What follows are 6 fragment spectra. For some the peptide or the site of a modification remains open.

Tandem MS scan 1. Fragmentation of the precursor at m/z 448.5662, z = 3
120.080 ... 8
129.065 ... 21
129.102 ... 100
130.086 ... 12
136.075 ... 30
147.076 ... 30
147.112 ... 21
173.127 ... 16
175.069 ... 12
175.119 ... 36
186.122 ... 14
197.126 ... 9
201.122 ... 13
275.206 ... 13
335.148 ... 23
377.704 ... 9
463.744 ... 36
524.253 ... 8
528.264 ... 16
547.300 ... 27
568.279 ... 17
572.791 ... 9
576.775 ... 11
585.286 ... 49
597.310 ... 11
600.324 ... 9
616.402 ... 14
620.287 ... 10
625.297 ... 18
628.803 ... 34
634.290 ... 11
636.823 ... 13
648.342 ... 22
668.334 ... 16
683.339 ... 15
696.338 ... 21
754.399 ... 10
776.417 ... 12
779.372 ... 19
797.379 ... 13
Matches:
1. AQRPN(deam)GATVLC(cam)R (0.98)
Organism: Caenorhabditis elegans
Observed mass: 1342.677 Da
Residues whose order the peaks leave open: R3-N5, V9-L10
Matched peaks:
120.080 ... 8 (unknown)
129.065 ... 21 (unknown)
129.102 ... 100 (unknown)
130.086 ... 12 (unknown)
136.075 ... 30 (unknown)
147.076 ... 30 (unknown)
147.112 ... 21 (unknown)
173.127 ... 16 (unknown)
175.069 ... 12 (unknown)
175.119 ... 36 (y1)
186.122 ... 14 (unknown)
197.126 ... 9 (unknown)
201.122 ... 13 (unknown)
275.206 ... 13 (unknown)
335.148 ... 23 (y2)
377.704 ... 9 (unknown)
463.744 ... 36 (unknown)
524.253 ... 8 (unknown)
528.264 ... 16 (unknown)
547.300 ... 27 (y4)
568.279 ... 17 (b5)
572.791 ... 9 (y10²⁺)
576.775 ... 11 (b11-NH3²⁺)
585.286 ... 49 (b11²⁺)
597.310 ... 11 (a6)
600.324 ... 9 (unknown)
616.402 ... 14 (unknown)
620.287 ... 10 (unknown)
625.297 ... 18 (b6)
628.803 ... 34 (unknown)
634.290 ... 11 (unknown)
636.823 ... 13 (y11²⁺)
648.342 ... 22 (y5)
668.334 ... 16 (unknown)
683.339 ... 15 (unknown)
696.338 ... 21 (b7)
754.399 ... 10 (unknown)
776.417 ... 12 (y7)
779.372 ... 19 (b8-H2O)
797.379 ... 13 (b8)

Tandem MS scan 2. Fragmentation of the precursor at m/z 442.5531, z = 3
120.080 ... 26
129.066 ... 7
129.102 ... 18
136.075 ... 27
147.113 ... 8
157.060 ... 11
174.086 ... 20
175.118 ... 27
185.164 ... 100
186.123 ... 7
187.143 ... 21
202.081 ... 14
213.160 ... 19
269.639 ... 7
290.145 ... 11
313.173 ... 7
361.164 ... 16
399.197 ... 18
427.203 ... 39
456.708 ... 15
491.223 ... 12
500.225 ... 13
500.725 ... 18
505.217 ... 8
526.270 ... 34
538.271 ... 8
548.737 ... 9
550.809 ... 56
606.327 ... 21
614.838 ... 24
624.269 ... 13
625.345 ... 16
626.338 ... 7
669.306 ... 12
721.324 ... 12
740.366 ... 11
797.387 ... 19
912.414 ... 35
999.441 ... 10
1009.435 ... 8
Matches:
1. LVNSN(deam)GDVVHDR (0.99)
Organism: Caenorhabditis elegans
Observed mass: 1324.637 Da
Residues whose order the peaks leave open: L1-V2
Matched peaks:
120.080 ... 26 (unknown)
129.066 ... 7 (unknown)
129.102 ... 18 (unknown)
136.075 ... 27 (unknown)
147.113 ... 8 (unknown)
157.060 ... 11 (unknown)
174.086 ... 20 (int. NS-CO)
175.118 ... 27 (y1)
185.164 ... 100 (a2)
186.123 ... 7 (unknown)
187.143 ... 21 (unknown)
202.081 ... 14 (int. NS)
213.160 ... 19 (b2)
269.639 ... 7 (unknown)
290.145 ... 11 (y2)
313.173 ... 7 (y5²⁺)
361.164 ... 16 (unknown)
399.197 ... 18 (y7²⁺)
427.203 ... 39 (y3)
456.708 ... 15 (y8²⁺)
491.223 ... 12 (y9-H2O²⁺)
500.225 ... 13 (y9²⁺)
500.725 ... 18 (unknown)
505.217 ... 8 (unknown)
526.270 ... 34 (y4)
538.271 ... 8 (unknown)
548.737 ... 9 (y10-NH3²⁺)
550.809 ... 56 (unknown)
606.327 ... 21 (unknown)
614.838 ... 24 (unknown)
624.269 ... 13 (unknown)
625.345 ... 16 (y5)
626.338 ... 7 (unknown)
669.306 ... 12 (unknown)
721.324 ... 12 (unknown)
740.366 ... 11 (y6)
797.387 ... 19 (y7)
912.414 ... 35 (y8)
999.441 ... 10 (y9)
1009.435 ... 8 (unknown)

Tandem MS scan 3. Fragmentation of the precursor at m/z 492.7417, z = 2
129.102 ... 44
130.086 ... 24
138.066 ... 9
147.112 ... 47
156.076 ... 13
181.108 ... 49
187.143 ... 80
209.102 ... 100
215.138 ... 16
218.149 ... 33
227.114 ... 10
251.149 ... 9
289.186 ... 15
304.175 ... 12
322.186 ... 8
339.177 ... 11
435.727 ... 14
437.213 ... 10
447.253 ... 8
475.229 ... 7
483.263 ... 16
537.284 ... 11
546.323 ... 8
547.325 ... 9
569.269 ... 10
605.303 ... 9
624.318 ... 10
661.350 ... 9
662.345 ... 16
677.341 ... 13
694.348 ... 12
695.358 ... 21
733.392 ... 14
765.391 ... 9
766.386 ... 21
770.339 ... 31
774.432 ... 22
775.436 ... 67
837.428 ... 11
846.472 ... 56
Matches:
1. TISNGN(deam)GIAH (0.60)
2. something else (0.40)
Observed mass: 983.469 Da
Matched peaks:
129.102 ... 44 (unknown)
130.086 ... 24 (unknown)
138.066 ... 9 (y1-H2O)
147.112 ... 47 (unknown)
156.076 ... 13 (y1)
181.108 ... 49 (unknown)
187.143 ... 80 (a2)
209.102 ... 100 (y2-H2O)
215.138 ... 16 (b2)
218.149 ... 33 (unknown)
227.114 ... 10 (y2)
251.149 ... 9 (unknown)
289.186 ... 15 (unknown)
304.175 ... 12 (unknown)
322.186 ... 8 (y3-H2O)
339.177 ... 11 (unknown)
435.727 ... 14 (unknown)
437.213 ... 10 (unknown)
447.253 ... 8 (unknown)
475.229 ... 7 (unknown)
483.263 ... 16 (unknown)
537.284 ... 11 (unknown)
546.323 ... 8 (unknown)
547.325 ... 9 (unknown)
569.269 ... 10 (y6)
605.303 ... 9 (unknown)
624.318 ... 10 (unknown)
661.350 ... 9 (unknown)
662.345 ... 16 (unknown)
677.341 ... 13 (unknown)
694.348 ... 12 (unknown)
695.358 ... 21 (unknown)
733.392 ... 14 (unknown)
765.391 ... 9 (unknown)
766.386 ... 21 (unknown)
770.339 ... 31 (y8)
774.432 ... 22 (unknown)
775.436 ... 67 (unknown)
837.428 ... 11 (unknown)
846.472 ... 56 (unknown)

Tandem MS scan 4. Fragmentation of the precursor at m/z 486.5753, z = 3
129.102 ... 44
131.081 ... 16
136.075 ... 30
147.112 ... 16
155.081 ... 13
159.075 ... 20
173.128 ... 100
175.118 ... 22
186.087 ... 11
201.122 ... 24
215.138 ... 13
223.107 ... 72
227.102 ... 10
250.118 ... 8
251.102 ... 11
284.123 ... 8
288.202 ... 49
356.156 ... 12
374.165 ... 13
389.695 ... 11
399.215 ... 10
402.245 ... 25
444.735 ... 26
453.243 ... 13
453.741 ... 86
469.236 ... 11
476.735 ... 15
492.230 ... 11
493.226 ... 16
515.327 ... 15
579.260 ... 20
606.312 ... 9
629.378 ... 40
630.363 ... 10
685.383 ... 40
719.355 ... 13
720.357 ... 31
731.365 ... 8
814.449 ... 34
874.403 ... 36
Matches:
1. TVVGPEPNHDYTK selected as M+1 (0.65)
2. something else (0.35)
Observed mass: 1456.704 Da (M+1 peak)
Matched peaks:
129.102 ... 44 (y1-H2O)
131.081 ... 16 (unknown)
136.075 ... 30 (imm(Y))
147.112 ... 16 (y1)
155.081 ... 13 (unknown)
159.075 ... 20 (unknown)
173.128 ... 100 (a2)
175.118 ... 22 (unknown)
186.087 ... 11 (unknown)
201.122 ... 24 (b2)
215.138 ... 13 (unknown)
223.107 ... 72 (unknown)
227.102 ... 10 (unknown)
250.118 ... 8 (unknown)
251.102 ... 11 (unknown)
284.123 ... 8 (int. GPE)
288.202 ... 49 (unknown)
356.156 ... 12 (unknown)
374.165 ... 13 (unknown)
389.695 ... 11 (unknown)
399.215 ... 10 (unknown)
402.245 ... 25 (unknown)
444.735 ... 26 (unknown)
453.243 ... 13 (unknown)
453.741 ... 86 (unknown)
469.236 ... 11 (unknown)
476.735 ... 15 (unknown)
492.230 ... 11 (unknown)
493.226 ... 16 (y8-H2O²⁺)
515.327 ... 15 (unknown)
579.260 ... 20 (y10²⁺)
606.312 ... 9 (unknown)
629.378 ... 40 (unknown)
630.363 ... 10 (unknown)
685.383 ... 40 (unknown)
719.355 ... 13 (unknown)
720.357 ... 31 (unknown)
731.365 ... 8 (unknown)
814.449 ... 34 (unknown)
874.403 ... 36 (y7)

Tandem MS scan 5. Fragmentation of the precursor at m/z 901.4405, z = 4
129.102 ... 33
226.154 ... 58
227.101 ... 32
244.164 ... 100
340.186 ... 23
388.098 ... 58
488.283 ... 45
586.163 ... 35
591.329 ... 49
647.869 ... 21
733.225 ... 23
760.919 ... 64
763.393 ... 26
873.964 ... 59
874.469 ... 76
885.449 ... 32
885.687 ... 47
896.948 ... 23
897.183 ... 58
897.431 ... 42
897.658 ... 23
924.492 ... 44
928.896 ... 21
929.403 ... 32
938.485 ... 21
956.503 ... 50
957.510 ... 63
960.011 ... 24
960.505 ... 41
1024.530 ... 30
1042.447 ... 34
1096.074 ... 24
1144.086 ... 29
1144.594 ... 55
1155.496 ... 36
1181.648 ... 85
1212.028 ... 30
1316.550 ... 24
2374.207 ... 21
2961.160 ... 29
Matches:
1. C(pyrocam)PM(ox)SEEPKKETPAAEATPEPEIPKPEEIPFPK (0.35)
2. something else (0.65)
Observed mass: 3601.733 Da
Matched peaks:
129.102 ... 33 (y1-H2O)
226.154 ... 58 (y2-H2O)
227.101 ... 32 (int. EP)
244.164 ... 100 (y2)
340.186 ... 23 (int. PEI)
388.098 ... 58 (b3)
488.283 ... 45 (y4)
586.163 ... 35 (b5-H2O)
591.329 ... 49 (y10²⁺)
647.869 ... 21 (y11²⁺)
733.225 ... 23 (b6)
760.919 ... 64 (y13²⁺)
763.393 ... 26 (unknown)
873.964 ... 59 (y15²⁺)
874.469 ... 76 (y15²⁺+i)
885.449 ... 32 (unknown)
885.687 ... 47 (unknown)
896.948 ... 23 (unknown)
897.183 ... 58 (parent-NH3⁴⁺)
897.431 ... 42 (parent-NH3⁴⁺+i)
897.658 ... 23 (unknown)
924.492 ... 44 (y16²⁺)
928.896 ... 21 (b17²⁺)
929.403 ... 32 (b17²⁺+i)
938.485 ... 21 (y8-H2O)
956.503 ... 50 (y8)
957.510 ... 63 (y26³⁺)
960.011 ... 24 (y17²⁺)
960.505 ... 41 (y17²⁺+i)
1024.530 ... 30 (y18²⁺)
1042.447 ... 34 (unknown)
1096.074 ... 24 (unknown)
1144.086 ... 29 (y21²⁺)
1144.594 ... 55 (y21²⁺+i)
1155.496 ... 36 (unknown)
1181.648 ... 85 (y10)
1212.028 ... 30 (unknown)
1316.550 ... 24 (b11)
2374.207 ... 21 (unknown)
2961.160 ... 29 (unknown)

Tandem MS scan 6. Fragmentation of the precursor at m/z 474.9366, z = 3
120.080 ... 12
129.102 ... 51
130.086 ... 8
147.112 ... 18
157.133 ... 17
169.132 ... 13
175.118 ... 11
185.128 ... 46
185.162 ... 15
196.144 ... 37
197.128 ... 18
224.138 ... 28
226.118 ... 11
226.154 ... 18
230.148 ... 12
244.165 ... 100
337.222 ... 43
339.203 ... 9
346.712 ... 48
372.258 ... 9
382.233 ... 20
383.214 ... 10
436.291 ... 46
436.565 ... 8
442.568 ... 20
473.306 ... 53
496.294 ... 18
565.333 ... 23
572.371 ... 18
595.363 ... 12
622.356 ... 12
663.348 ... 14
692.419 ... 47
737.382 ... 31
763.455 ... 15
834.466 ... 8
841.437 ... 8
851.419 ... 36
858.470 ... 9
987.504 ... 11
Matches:
1. QILVE(-h2o)GDNVTKPK (0.35)
2. QILVEGD(-h2o)NVTKPK (0.05)
3. something else (0.60)
The peaks do not settle the modification site.
Observed mass: 1421.788 Da
Matched peaks under the best match:
120.080 ... 12 (unknown)
129.102 ... 51 (y1-H2O)
130.086 ... 8 (y1-NH3)
147.112 ... 18 (y1)
157.133 ... 17 (unknown)
169.132 ... 13 (unknown)
175.118 ... 11 (unknown)
185.128 ... 46 (unknown)
185.162 ... 15 (unknown)
196.144 ... 37 (unknown)
197.128 ... 18 (unknown)
224.138 ... 28 (b2-H2O)
226.118 ... 11 (unknown)
226.154 ... 18 (y2-H2O)
230.148 ... 12 (int. TK)
244.165 ... 100 (y2)
337.222 ... 43 (b3-H2O)
339.203 ... 9 (unknown)
346.712 ... 48 (unknown)
372.258 ... 9 (y3)
382.233 ... 20 (unknown)
383.214 ... 10 (unknown)
436.291 ... 46 (b4-H2O)
436.565 ... 8 (unknown)
442.568 ... 20 (unknown)
473.306 ... 53 (y4)
496.294 ... 18 (unknown)
565.333 ... 23 (b5)
572.371 ... 18 (y5)
595.363 ... 12 (unknown)
622.356 ... 12 (b6)
663.348 ... 14 (unknown)
692.419 ... 47 (unknown)
737.382 ... 31 (b7)
763.455 ... 15 (unknown)
834.466 ... 8 (unknown)
841.437 ... 8 (y8-NH3)
851.419 ... 36 (b8)
858.470 ... 9 (y8)
987.504 ... 11 (unknown)

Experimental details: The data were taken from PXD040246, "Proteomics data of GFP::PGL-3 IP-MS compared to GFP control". In terms of species, the sample is from Caenorhabditis elegans. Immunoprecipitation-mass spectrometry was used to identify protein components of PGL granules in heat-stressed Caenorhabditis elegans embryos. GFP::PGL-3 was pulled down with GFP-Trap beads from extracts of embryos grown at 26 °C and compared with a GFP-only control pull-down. Recorded for this sample: material: embryos; treatment: heat stress (26 °C); extract: GFP-Trap immunoprecipitation. Proteins were cut into peptides with trypsin. Mass spectrometer Orbitrap Exploris 480, fragmentation HCD.